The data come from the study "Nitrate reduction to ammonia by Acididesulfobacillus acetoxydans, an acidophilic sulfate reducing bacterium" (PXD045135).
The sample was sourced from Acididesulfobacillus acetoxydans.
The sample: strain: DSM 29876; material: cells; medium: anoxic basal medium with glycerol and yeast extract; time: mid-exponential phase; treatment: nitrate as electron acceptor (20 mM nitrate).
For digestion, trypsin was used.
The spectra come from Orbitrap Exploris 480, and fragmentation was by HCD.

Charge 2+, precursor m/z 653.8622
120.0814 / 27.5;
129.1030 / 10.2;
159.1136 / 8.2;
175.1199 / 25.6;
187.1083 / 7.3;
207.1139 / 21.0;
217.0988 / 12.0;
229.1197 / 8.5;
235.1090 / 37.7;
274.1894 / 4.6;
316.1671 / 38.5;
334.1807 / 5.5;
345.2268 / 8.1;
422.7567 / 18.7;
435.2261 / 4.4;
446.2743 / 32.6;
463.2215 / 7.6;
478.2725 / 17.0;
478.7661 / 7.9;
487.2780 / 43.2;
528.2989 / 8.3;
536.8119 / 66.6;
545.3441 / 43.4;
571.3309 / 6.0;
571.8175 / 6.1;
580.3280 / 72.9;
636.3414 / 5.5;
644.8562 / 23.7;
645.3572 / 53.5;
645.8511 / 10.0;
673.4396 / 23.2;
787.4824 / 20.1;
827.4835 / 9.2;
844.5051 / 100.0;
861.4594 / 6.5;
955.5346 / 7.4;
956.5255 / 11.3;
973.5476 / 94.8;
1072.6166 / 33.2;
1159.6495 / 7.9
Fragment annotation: y_1 +R (175.1199); y_2 +V (274.1894); y_3 +A (345.2268); y_4 +T (446.2743); y_5 +V (545.3441); y_6 +K (673.4396); y_7 +N (787.4824); y_8 +G (844.5051); y_8^2 (422.7567); y_9 +E (973.5476); y_9^2 (487.2780); y_10 +V (1072.6166); y_10^2 (536.8119); y_11 +S (1159.6495); y_11^2 (580.3280); b_2 +FS (235.1090); b_3 +V (334.1807); b_4 +E (463.2215); b_8 (861.4594); y_8-NH3 (827.4835); y_9-H2O (955.5346); y_9-NH3 (956.5255); y_9-H2O^2 (478.2725); y_9-NH3^2 (478.7661); y_10-NH3^2 (528.2989); y_11-NH3^2 (571.8175); b_2-H2O (217.0988); b_3-H2O (316.1671); a_2 (207.1139); a_4 (435.2261); p-H2O^2 (644.8562); int SV-CO (159.1136); int SV (187.1083); int VE (229.1197); imm. F (120.0814)
First choice: FSVEGNKVTAVR [0.99]
Molecular formula: C57H95N17O18
Monoisotopic mass: 1305.7041 Da
Precursor error: +4.4 ppm
Bonds covered: 11 of 11
Organism: Acididesulfobacillus acetoxydans
Observed mass: 1305.710 Da